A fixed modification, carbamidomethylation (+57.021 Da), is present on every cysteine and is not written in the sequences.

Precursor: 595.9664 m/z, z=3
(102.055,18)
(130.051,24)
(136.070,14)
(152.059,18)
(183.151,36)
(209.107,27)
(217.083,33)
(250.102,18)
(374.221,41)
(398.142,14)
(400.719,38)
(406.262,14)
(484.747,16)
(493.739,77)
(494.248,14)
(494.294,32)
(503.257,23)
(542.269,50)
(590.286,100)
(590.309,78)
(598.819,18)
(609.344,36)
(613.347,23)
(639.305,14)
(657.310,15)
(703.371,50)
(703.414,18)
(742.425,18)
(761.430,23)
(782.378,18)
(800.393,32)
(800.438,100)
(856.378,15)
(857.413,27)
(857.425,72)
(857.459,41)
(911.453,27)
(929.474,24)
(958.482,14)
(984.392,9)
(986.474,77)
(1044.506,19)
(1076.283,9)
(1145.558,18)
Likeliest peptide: SIRHFTDEPISEAQR [very high]
PTMs: none; Explained intensity: 59%; Bond coverage: 9 of 14; Source protein: Oxygen-insensitive NADPH nitroreductase (nfsA, P17117); Protein positions: 13-27; Protein's organism: Escherichia coli; Neutral mass: 1784.877 Da; Stretches of unproven order: S1-H4, A13-R15
Assigned peaks: 374.221 is y_3 | 503.257 is y_4 | 590.286 is y_5 | 703.371 is y_6 | 800.438 is y_7 | 400.719 is y_7++ | 929.474 is y_8 | 1044.506 is y_9 | 1145.558 is y_10 | 494.294 is b_4 | 857.425 is b_7 | 986.474 is b_8 | 493.739 is b_8++ | 542.269 is b_9++ | 598.819 is b_10++ | 911.453 is y_8-H2O | 958.482 is a_8 | 217.083 is internal TD | 102.055 is imm E

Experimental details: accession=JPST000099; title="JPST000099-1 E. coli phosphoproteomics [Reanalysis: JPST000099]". Material from Escherichia coli was analysed. Recorded for this sample: extract: phosphopeptide enrichment. The peptides come from proteins digested with trypsin. The mass spectrometer was TripleTOF 5600.